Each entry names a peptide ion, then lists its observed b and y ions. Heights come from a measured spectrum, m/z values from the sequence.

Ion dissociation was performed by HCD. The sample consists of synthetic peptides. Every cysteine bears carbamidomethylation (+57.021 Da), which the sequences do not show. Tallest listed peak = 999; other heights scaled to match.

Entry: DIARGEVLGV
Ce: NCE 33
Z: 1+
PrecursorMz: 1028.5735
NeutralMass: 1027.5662
ions:
  - [229.1183, 191, "b2"]
  - [288.1918, 38, "y3"]
  - [300.1554, 81, "b3"]
  - [456.2565, 276, "b4"]
  - [513.2780, 59, "b5"]
  - [642.3206, 256, "b6"]
  - [729.4254, 45, "y7"]
  - [741.3890, 65, "b7"]
  - [800.4625, 86, "y8"]
  - [854.4730, 87, "b8"]
  - [911.4945, 125, "b9"]
  - [913.5466, 999, "y9"]

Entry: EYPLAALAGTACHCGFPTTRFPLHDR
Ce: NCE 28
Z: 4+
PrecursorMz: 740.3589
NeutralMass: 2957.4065
ions:
  - [175.1190, 106, "y1"]
  - [293.1132, 145, "b2"]
  - [390.1660, 32, "b3"]
  - [580.9511, 30, "y14+++"]
  - [620.3333, 64, "y10++"]
  - [634.2946, 31, "y15+++"]
  - [637.3416, 29, "y5"]
  - [645.3243, 51, "b6"]
  - [657.9737, 50, "y16+++"]
  - [691.6562, 57, "y17+++"]
  - [693.8675, 25, "y11++"]
  - [710.6634, 486, "y18+++"]
  - [722.3782, 134, "y12++"]
  - [734.3424, 663, "y19+++"]
  - [772.0371, 619, "y20+++"]
  - [795.7162, 623, "y21+++"]
  - [802.3936, 102, "y13++"]
  - [819.3952, 999, "y22+++"]
  - [857.0899, 194, "y23+++"]
  - [870.9230, 62, "y14++"]
  - [889.4408, 555, "y24+++"]
  - [890.4299, 112, "b24+++"]
  - [950.9383, 87, "y15++"]
  - [986.4569, 89, "y16++"]
  - [1036.9807, 47, "y17++"]
  - [1065.4915, 230, "y18++"]
  - [1101.0100, 176, "y19++"]
  - [1157.5520, 45, "y20++"]
  - [1228.5891, 34, "y22++"]

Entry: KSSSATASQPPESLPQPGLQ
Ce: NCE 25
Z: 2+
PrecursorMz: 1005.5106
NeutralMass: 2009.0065
ions:
  - [147.0764, 22, "y1"]
  - [260.1605, 27, "y2"]
  - [317.1819, 7, "y3"]
  - [414.2347, 999, "y4"]
  - [461.2354, 20, "b5"]
  - [542.2933, 14, "y5"]
  - [562.2831, 28, "b6"]
  - [633.3203, 46, "b7"]
  - [639.3461, 440, "y6"]
  - [686.3412, 8, "b14++"]
  - [720.3522, 50, "b8"]
  - [752.4301, 38, "y7"]
  - [798.8969, 18, "b16++"]
  - [839.4622, 16, "y8"]
  - [847.4232, 16, "b17++"]
  - [848.4108, 568, "b9"]
  - [875.9340, 34, "b18++"]
  - [932.4760, 89, "b19++"]
  - [945.4636, 32, "b10"]
  - [1065.5575, 22, "y10"]
  - [1162.6102, 400, "y11"]
  - [1171.5590, 23, "b12"]
  - [1258.5909, 25, "b13"]
  - [1290.6688, 11, "y12"]
  - [1371.6750, 169, "b14"]
  - [1596.7864, 67, "b16"]

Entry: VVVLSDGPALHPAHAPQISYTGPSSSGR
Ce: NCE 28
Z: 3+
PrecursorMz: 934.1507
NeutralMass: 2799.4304
ions:
  - [136.0730, 16, "Y immonium"]
  - [175.1190, 25, "y1"]
  - [199.1441, 999, "b2"]
  - [298.2125, 864, "b3"]
  - [319.1725, 19, "y3"]
  - [406.2045, 15, "y4"]
  - [411.2966, 168, "b4"]
  - [498.3286, 54, "b5"]
  - [590.2892, 104, "y6"]
  - [613.3555, 60, "b6"]
  - [647.3107, 162, "y7"]
  - [668.8282, 285, "y13++"]
  - [670.3770, 45, "b7"]
  - [697.3830, 54, "b14++"]
  - [704.3468, 69, "y14++"]
  - [732.9016, 75, "b15++"]
  - [748.3584, 198, "y8"]
  - [772.8762, 46, "y15++"]
  - [781.4279, 24, "b16++"]
  - [808.3948, 28, "y16++"]
  - [838.4669, 38, "b9"]
  - [845.4572, 39, "b17++"]
  - [856.9212, 253, "y17++"]
  - [901.9992, 34, "b18++"]
  - [911.4218, 107, "y9"]
  - [925.4506, 210, "y18++"]
  - [945.5153, 22, "b19++"]
  - [951.5510, 32, "b10"]
  - [981.9927, 48, "y19++"]
  - [998.4537, 250, "y10"]
  - [1066.0376, 234, "y21++"]
  - [1088.6099, 87, "b11"]
  - [1094.5483, 399, "y22++"]
  - [1111.5378, 114, "y11"]
  - [1152.0618, 159, "y23++"]
  - [1195.5778, 466, "y24++"]
  - [1239.5964, 28, "y12"]
  - [1252.1199, 284, "y25++"]
  - [1301.6541, 174, "y26++"]
  - [1336.6492, 246, "y13"]
  - [1393.7587, 36, "b14"]
  - [1407.6863, 67, "y14"]
  - [1464.7958, 55, "b15"]
  - [1544.7452, 25, "y15"]
  - [1712.8351, 71, "y17"]

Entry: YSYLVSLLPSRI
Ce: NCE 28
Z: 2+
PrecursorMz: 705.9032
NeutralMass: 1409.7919
ions:
  - [132.1019, 2, "y1"]
  - [251.1026, 120, "b2"]
  - [288.2030, 7, "y2"]
  - [375.2350, 15, "y3"]
  - [393.2476, 2, "y7++"]
  - [414.1660, 290, "b3"]
  - [442.7818, 2, "y8++"]
  - [472.2878, 780, "y4"]
  - [527.2500, 207, "b4"]
  - [580.8555, 9, "y10++"]
  - [585.3719, 428, "y5"]
  - [626.3184, 75, "b5"]
  - [698.4559, 223, "y6"]
  - [713.3505, 22, "b6"]
  - [785.4880, 999, "y7"]
  - [826.4345, 25, "b7"]
  - [884.5564, 547, "y8"]
  - [939.5186, 18, "b8"]
  - [997.6404, 163, "y9"]
  - [1160.7037, 63, "y10"]
  - [1247.7358, 27, "y11"]

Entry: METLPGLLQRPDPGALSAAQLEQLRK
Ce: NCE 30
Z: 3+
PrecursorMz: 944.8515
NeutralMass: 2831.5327
ions:
  - [147.1128, 5, "y1"]
  - [261.0904, 201, "b2"]
  - [303.2139, 7, "y2"]
  - [362.1380, 384, "b3"]
  - [416.2980, 6, "y3"]
  - [457.7745, 5, "y7++"]
  - [475.2221, 31, "b4"]
  - [493.2931, 7, "y8++"]
  - [544.3566, 24, "y4"]
  - [572.3276, 20, "y10++"]
  - [628.8697, 16, "y11++"]
  - [673.3992, 31, "y5"]
  - [741.4254, 74, "y14++"]
  - [847.4652, 7, "y16++"]
  - [914.5418, 45, "y7"]
  - [925.5157, 36, "y17++"]
  - [985.5789, 60, "y8"]
  - [989.5450, 38, "y18++"]
  - [1046.0870, 63, "y19++"]
  - [1056.6160, 21, "y9"]
  - [1102.6292, 39, "y20++"]
  - [1131.1399, 69, "y21++"]
  - [1139.6241, 10, "b10"]
  - [1143.6481, 59, "y10"]
  - [1179.6663, 999, "y22++"]
  - [1236.2083, 43, "y23++"]
  - [1256.7321, 25, "y11"]
  - [1286.7321, 77, "y24++"]
  - [1351.2534, 20, "y25++"]
  - [1351.7039, 57, "b12"]
  - [1481.8435, 147, "y14"]

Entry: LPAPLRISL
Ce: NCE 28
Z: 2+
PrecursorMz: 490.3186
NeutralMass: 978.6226
ions:
  - [132.1019, 40, "y1"]
  - [211.1441, 239, "b2"]
  - [219.1339, 32, "y2"]
  - [282.1812, 136, "b3"]
  - [324.7132, 11, "b6++"]
  - [349.7316, 371, "y6++"]
  - [379.2340, 8, "b4"]
  - [381.2552, 8, "b7++"]
  - [385.2502, 74, "y7++"]
  - [424.7713, 28, "b8++"]
  - [433.7766, 999, "y8++"]
  - [488.3191, 20, "y4"]
  - [601.4032, 41, "y5"]
  - [648.4191, 11, "b6"]
  - [698.4559, 999, "y6"]
  - [761.5032, 9, "b7"]
  - [769.4930, 563, "y7"]
  - [848.5353, 12, "b8"]
  - [866.5458, 264, "y8"]

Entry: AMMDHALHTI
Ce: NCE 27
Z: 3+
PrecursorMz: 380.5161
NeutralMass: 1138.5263
ions:
  - [132.1019, 999, "y1"]
  - [203.0849, 301, "b2"]
  - [233.1496, 746, "y2"]
  - [346.1979, 535, "y6++"]
  - [370.2085, 221, "y3"]
  - [469.2317, 874, "y8++"]
  - [534.7519, 441, "y9++"]
  - [554.3297, 221, "y5"]
  - [806.4155, 433, "y7"]